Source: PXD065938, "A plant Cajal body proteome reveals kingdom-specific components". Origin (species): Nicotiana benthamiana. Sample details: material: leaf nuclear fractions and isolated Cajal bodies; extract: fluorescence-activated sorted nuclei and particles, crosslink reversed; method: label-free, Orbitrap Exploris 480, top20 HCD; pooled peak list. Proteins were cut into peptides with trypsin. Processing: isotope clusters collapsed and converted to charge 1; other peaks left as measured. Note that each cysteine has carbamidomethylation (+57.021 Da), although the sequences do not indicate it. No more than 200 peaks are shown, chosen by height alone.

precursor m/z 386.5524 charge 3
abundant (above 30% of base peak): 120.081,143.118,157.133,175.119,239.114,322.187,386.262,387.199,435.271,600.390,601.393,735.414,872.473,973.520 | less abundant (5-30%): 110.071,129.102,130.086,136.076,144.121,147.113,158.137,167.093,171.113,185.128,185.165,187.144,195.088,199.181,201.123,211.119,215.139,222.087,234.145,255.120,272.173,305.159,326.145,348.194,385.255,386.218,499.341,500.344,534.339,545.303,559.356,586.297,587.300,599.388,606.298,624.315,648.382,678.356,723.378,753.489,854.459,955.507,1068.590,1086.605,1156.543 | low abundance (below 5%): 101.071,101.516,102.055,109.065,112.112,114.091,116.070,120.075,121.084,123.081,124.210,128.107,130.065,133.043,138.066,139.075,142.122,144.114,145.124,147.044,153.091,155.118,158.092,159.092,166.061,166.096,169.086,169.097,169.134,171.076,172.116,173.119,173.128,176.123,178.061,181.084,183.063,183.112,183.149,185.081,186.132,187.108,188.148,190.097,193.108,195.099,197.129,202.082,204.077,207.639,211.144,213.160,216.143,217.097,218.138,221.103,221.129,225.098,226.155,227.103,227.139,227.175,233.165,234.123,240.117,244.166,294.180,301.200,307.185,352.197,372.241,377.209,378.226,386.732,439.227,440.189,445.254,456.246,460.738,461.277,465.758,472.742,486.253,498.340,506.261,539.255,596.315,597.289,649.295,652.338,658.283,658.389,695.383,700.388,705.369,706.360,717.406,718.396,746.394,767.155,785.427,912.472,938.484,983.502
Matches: {"ALTHSNVLFR": "99%"}
PTMs: none
Chemical formula: C52H84N16O14
Calculated monoisotopic mass: 1156.6353 Da
Error: +0.1 ppm
Bond coverage: 9 of 9
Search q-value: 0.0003
Stretches of unproven order: none
Peak annotations:
  175.119 y1
  322.187 y2
  435.271 y3
  218.138 y3^2+
  534.339 y4
  648.382 y5
  735.414 y6
  872.473 y7
  973.520 y8
  1086.605 y9
  185.128 b2
  624.315 b6
  723.378 b7
  158.092 y1-NH3
  305.159 y2-NH3
  717.406 y6-H2O
  854.459 y7-H2O
  955.507 y8-H2O
  1068.590 y9-H2O
  606.298 b6-H2O
  705.369 b7-H2O
  157.133 a2
  596.315 a6
  695.383 a7
  185.165 int VL-CO
  187.144 int LT-CO
  197.129 int LT-H2O
  202.082 int SN
  211.119 int TH-CO
  213.160 int VL
  215.139 int LT
  221.103 int TH-H2O
  225.098 int HS
  239.114 int TH
  326.145 int THS
  352.197 int LTH
  439.227 int LTHS
  440.189 int THSN
  110.071 immonium H
  120.081 immonium F
  121.084 immonium F iso1
  158.137 a2 iso1
  176.123 y1 iso1
  186.132 b2 iso1
  188.148 int LT-CO iso1
  216.143 int LT iso1
  240.117 int TH iso1